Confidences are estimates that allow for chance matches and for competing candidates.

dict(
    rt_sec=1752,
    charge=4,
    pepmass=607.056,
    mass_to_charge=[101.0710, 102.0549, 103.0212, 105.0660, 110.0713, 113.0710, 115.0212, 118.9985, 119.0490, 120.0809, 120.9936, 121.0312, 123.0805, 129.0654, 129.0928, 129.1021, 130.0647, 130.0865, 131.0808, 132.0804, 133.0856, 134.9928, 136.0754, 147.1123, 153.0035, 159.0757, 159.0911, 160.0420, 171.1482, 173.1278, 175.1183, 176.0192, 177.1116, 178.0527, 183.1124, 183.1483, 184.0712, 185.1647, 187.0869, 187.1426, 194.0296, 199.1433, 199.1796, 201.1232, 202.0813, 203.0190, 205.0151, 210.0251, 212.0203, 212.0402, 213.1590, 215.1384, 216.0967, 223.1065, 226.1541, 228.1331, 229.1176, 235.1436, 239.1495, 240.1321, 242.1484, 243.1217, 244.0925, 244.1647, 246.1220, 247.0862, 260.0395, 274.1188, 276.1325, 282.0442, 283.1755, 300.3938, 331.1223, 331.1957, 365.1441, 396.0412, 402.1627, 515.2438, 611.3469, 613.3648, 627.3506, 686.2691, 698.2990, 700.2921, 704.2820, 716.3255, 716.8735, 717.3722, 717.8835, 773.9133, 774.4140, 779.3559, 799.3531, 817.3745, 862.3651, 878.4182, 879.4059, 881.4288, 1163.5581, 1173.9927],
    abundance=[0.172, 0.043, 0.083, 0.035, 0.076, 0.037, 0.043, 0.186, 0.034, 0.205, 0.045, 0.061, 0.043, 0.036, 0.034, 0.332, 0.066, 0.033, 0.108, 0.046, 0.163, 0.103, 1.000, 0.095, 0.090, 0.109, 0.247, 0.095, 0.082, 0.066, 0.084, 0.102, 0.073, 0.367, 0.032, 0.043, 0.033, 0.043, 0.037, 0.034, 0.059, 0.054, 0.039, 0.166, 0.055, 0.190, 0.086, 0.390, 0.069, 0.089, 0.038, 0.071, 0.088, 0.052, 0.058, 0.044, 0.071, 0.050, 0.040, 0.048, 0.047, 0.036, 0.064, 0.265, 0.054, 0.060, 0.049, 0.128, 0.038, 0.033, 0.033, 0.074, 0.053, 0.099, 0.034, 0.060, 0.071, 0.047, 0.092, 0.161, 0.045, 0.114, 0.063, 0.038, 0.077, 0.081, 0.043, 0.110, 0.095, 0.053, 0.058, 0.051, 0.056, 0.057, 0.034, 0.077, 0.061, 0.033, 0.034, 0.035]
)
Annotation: y_1 +K 147.1123 | y_2 +P 244.1647 | y_3 +S 331.1957 | y_6 +PGK 613.3648 | y_12²⁺ 717.3722 | y_13²⁺ +L 773.9133 | b_2 +AS 159.0757 | b_4 +QD 402.1627 | b_5 +I 515.2438 | y_1-H2O 129.1021 | y_1-NH3 130.0865 | y_2-H2O 226.1541 | a_2 131.0808 | internal-KPG 283.1755 | internal-SQD 331.1223 | internal-NSY 365.1441 | Q immonium 101.0710 | F immonium 120.0809 | Y immonium 136.0754 | W immonium 159.0911 | y_13²⁺ 13C 774.4140
Putative peptide: ASQDINSYLSW[+15.9949]FQQKPGKSPK 0.65
Precursor neutral mass: 2424.195 Da

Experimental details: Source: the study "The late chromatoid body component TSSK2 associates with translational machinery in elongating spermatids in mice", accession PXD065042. Derived from Mus musculus. Conditions of this sample: strain: C57BL/6; material: testis lysate; treatment: anti-TSSK2 immunoprecipitation; extract: co-immunoprecipitation on Protein G beads. Digestion enzyme: trypsin. The mass spectrometer used was Q Exactive HF, with HCD as the fragmentation method.